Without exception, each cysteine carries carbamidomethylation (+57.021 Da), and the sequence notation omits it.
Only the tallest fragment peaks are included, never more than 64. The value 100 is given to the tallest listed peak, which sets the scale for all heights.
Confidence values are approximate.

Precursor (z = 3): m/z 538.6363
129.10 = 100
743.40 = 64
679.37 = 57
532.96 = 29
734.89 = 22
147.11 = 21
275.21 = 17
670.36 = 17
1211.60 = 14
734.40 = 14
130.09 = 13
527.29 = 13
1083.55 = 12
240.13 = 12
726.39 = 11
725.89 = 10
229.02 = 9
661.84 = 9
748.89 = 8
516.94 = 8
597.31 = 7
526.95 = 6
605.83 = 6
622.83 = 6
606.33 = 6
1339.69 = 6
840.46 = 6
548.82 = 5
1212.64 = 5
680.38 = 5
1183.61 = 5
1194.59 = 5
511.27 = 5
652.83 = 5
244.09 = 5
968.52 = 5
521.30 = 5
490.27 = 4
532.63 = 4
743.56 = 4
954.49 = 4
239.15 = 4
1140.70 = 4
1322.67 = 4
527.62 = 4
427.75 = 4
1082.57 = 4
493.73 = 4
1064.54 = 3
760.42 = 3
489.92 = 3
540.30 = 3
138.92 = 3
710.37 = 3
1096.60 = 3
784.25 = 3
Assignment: KQLERAQLENEKK (99%)
Elemental formula: C68H120N22O23
Calculated mass: 1612.8897 Da
Precursor error: -1.6 ppm
Protein's organism: Homo sapiens
Precursor neutral mass: 1612.887 Da
Peaks accounted for: y1-H2O+ = 129.10 | y1-NH3+ = 130.09 | y1+ = 147.11 | b2-H2O+ = 239.15 | b2-NH3+ = 240.13 | int. EN = 244.09 | y2+ = 275.21 | b7++ = 427.75 | int. QLER = 527.29 | parent-H2O+++ = 532.63 | parent-NH3+++ = 532.96 | b9-NH3++ = 540.30 | b9++ = 548.82 | b10-NH3++ = 597.31 | b10++ = 605.83 | y10++ = 622.83 | b11-NH3++ = 661.84 | b11++ = 670.36 | y11++ = 679.37 | b12-NH3++ = 725.89 | b12-NH3++ M+1 = 726.39 | b12++ = 734.40 | y12-NH3++ = 734.89 | y12++ = 743.40 | y6+ = 760.42 | b9+ = 1096.60 | b11-NH3+ = 1322.67 | b11+ = 1339.69

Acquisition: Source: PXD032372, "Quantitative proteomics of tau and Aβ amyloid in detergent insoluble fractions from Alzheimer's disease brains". The sample material stems from Homo sapiens. The sample: material: frontal cortex; clinical group: Alzheimer's disease. Cleavage enzyme: Lys-N. Instrument and fragmentation method: Orbitrap Eclipse, HCD.